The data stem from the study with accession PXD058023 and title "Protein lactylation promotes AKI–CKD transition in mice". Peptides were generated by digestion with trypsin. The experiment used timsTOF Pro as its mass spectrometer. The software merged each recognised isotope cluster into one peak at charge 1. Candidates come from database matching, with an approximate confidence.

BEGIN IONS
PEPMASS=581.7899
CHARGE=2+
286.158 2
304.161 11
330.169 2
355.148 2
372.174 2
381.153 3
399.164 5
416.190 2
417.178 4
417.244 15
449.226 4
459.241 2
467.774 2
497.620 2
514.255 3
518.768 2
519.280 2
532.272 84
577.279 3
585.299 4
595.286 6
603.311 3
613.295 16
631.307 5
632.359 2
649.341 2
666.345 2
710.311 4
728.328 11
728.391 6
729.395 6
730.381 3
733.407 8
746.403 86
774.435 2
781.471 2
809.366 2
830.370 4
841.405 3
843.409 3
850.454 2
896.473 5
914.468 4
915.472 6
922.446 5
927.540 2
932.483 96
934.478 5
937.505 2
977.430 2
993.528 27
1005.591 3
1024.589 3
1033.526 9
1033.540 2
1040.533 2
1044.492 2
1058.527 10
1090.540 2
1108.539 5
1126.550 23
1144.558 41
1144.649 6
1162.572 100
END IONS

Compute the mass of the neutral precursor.
Using (m/z − 1.00728) × 2, the mass is 1161.565 Da.

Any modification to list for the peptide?
Yes. To report: hydroxyisobutyrylation on K4.

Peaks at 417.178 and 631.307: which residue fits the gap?
The gap amounts to 214.129; the matching residue is lysine (K) with hydroxyisobutyrylation at residue mass 214.132.

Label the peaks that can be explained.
{"304.161": "y2", "399.164": "b3-H2O", "417.178": "b3", "417.244": "y3", "532.272": "y4", "603.311": "a4", "613.295": "b4-H2O", "631.307": "b4", "728.328": "b5-H2O", "728.391": "y5-H2O", "746.403": "y5", "841.405": "b6-H2O", "914.468": "y6-H2O", "932.483": "y6", "1033.526": "y7", "1162.572": "p"}

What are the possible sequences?
ETWK[+86.0368]DIER (90%)

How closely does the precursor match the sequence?
We calculate m/z 581.7906, so the error is -1.2 ppm.

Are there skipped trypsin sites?
None present.

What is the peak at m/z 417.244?
The peak at m/z 417.244 comes from y3, that is, the last 3 residues (IER), charge 1+.